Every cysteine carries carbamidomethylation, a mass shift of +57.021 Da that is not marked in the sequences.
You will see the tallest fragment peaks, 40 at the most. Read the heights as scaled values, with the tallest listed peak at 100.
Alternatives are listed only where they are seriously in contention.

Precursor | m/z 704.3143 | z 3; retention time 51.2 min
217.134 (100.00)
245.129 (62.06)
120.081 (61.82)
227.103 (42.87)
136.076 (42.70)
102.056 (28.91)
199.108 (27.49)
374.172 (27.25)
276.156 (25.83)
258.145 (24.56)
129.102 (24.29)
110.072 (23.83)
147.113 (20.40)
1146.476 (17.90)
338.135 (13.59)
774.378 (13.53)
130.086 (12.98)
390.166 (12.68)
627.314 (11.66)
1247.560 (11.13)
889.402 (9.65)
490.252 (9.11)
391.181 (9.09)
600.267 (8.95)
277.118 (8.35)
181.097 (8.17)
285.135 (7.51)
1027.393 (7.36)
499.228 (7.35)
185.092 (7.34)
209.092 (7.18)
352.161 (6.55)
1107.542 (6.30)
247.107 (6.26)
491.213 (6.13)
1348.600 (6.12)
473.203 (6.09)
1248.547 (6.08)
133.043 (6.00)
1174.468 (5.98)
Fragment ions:
102.06	imm. E
110.07	imm. H
120.08	imm. F
129.10	y1-18
130.09	y1-17
136.08	imm. Y
147.11	y1
199.11	int(EP-28)
209.09	int(EP-18)
217.13	a2
227.10	int(EP)
245.13	b2
258.15	y2-18
276.16	y2
277.12	int(FE)
285.14	int(FH)
352.16	int(HVD)
374.17	b3
390.17	int(PEY)
391.18	y3
490.25	y4
491.21	int(PEYT)
499.23	int(DFHV)
600.27	b5
627.31	y5
774.38	y6
889.40	y7
1247.56	y10
1348.60	y11
Peptide: PFEPEYTTEQDFHVDEK
Probability: 99%
Lower-ranked matches: nothing close
Modified residues: none | Calculated mass: 2109.9167 Da | Mass error: +2.1 ppm | Share of listed intensity explained: 88% | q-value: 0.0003

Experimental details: Sampled organism(s): Equus caballus. The sample: material: synovial fluid; extract: ProteoMiner depleted. The proteins had been digested by trypsin. The instrument in this experiment was Q Exactive.